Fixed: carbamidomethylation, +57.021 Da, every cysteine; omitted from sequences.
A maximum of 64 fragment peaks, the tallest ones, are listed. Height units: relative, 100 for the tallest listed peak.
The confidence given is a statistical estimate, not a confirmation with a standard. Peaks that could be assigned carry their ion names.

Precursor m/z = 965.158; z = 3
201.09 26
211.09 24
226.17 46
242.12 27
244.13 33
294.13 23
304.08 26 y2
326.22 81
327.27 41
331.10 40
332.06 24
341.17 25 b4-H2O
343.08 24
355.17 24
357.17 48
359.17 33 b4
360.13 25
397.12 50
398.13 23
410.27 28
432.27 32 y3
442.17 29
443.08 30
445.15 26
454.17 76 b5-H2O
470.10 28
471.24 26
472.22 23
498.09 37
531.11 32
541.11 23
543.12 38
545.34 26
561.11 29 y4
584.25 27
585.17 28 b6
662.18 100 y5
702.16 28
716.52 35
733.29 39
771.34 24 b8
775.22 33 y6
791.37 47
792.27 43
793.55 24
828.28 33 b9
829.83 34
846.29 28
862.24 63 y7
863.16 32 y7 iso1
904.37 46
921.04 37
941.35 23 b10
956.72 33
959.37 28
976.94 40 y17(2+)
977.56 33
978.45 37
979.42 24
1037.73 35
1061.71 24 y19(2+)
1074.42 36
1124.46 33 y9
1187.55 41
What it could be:
1) GTVTLLDAGIIPVEAFGDFDSITEQER 0.99
Modifications: none; Formula: C128H201N31O45; Calculated monoisotopic mass: 2892.4393 Da; Backbone bonds with an ion: 12 of 26; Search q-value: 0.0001; Protein: Thiamine pyrophosphokinase (thiN, O34664); Position in protein: 34-60; Protein's organism: Bacillus subtilis; Neutral mass: 2892.452 Da; Residues the ladder does not order: G1-T4, D7-A8, I11-D18, F19-D20, E26-R27

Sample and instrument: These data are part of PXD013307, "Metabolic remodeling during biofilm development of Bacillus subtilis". In terms of species, the sample is from Bacillus subtilis subsp. subtilis NCIB 3610 = ATCC 6051 = DSM 10. The sample: strain: NCIB 3610; material: pellicle biofilm cells; time: 32 h. enzyme=trypsin. Fragmentation = HCD. Fragment m/z values are accurate only to about 0.5.